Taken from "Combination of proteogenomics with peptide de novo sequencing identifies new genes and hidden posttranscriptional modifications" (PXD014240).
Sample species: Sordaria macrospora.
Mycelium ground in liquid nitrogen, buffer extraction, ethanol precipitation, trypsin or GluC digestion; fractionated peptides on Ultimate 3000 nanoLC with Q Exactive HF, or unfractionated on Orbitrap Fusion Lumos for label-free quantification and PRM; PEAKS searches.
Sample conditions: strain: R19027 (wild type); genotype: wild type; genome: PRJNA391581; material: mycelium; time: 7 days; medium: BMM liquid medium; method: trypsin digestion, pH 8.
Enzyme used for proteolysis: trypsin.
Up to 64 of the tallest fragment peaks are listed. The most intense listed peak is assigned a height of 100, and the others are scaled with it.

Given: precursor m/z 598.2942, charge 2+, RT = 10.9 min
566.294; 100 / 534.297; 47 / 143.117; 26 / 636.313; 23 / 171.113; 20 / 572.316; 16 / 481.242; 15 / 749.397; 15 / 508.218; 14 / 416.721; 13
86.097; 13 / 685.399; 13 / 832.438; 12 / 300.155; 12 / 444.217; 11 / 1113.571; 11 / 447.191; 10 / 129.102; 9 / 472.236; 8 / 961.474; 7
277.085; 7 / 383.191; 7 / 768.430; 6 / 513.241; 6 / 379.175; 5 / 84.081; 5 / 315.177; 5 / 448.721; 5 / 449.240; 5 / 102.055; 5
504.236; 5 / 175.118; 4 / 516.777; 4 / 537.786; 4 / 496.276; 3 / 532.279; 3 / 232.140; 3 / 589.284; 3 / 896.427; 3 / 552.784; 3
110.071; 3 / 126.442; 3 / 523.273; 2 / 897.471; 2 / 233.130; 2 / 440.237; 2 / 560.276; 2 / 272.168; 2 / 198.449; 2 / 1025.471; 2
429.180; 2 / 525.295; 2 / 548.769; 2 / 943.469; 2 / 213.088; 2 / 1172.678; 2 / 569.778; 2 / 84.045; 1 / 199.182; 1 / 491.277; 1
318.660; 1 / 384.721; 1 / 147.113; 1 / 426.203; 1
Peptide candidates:
#1 GLEM[Oxidation]IKEM[Oxidation]GR - 99%
Modified residues: oxidation on M4 and oxidation on M8; Monoisotopic mass: 1194.5737 Da; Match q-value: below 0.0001; Source protein: Beta-lactamase-related domain-containing protein (SMACR_05655, A0A8S8ZLG5); Location: 330-339; Protein's organism: Sordaria macrospora; Measured neutral mass: 1194.574 Da; Stretches of unproven order: none
Peak labels:
566.294; 100 (precursor-CH4SO^2) / 534.297; 47 (unassigned) / 143.117; 26 (a2) / 636.313; 23 (y5) / 171.113; 20 (b2) / 572.316; 16 (y5-CH4SO) / 481.242; 15 (y8-CH4SO^2) / 749.397; 15 (y6) / 508.218; 14 (y4) / 416.721; 13 (y7-CH4SO^2)
86.097; 13 (immonium L/I) / 685.399; 13 (y6-CH4SO) / 832.438; 12 (y7-CH4SO) / 300.155; 12 (b3) / 444.217; 11 (y4-CH4SO) / 1113.571; 11 (unassigned) / 447.191; 10 (b4) / 129.102; 9 (unassigned) / 472.236; 8 (unassigned) / 961.474; 7 (y8-CH4SO)
277.085; 7 (unassigned) / 383.191; 7 (b4-CH4SO) / 768.430; 6 (unassigned) / 513.241; 6 (y8^2) / 379.175; 5 (y3) / 84.081; 5 (immonium K-NH3) / 315.177; 5 (y3-CH4SO) / 448.721; 5 (y7^2) / 449.240; 5 (unassigned) / 102.055; 5 (immonium E)
504.236; 5 (y8-H2O^2) / 175.118; 4 (y1) / 516.777; 4 (unassigned) / 537.786; 4 (y9-CH4SO^2) / 496.276; 3 (b5-CH4SO) / 532.279; 3 (a5) / 232.140; 3 (y2) / 589.284; 3 (precursor-H2O^2) / 896.427; 3 (y7) / 552.784; 3 (unassigned)
110.071; 3 (unassigned) / 126.442; 3 (unassigned) / 523.273; 2 (unassigned) / 897.471; 2 (unassigned) / 233.130; 2 (unassigned) / 440.237; 2 (unassigned) / 560.276; 2 (b5) / 272.168; 2 (unassigned) / 198.449; 2 (unassigned) / 1025.471; 2 (y8)
429.180; 2 (b4-H2O) / 525.295; 2 (unassigned) / 548.769; 2 (unassigned) / 943.469; 2 (unassigned) / 213.088; 2 (unassigned) / 1172.678; 2 (unassigned) / 569.778; 2 (y9^2) / 84.045; 1 (immonium E-H2O) / 199.182; 1 (unassigned) / 491.277; 1 (unassigned)
318.660; 1 (y5^2) / 384.721; 1 (unassigned) / 147.113; 1 (unassigned) / 426.203; 1 (unassigned)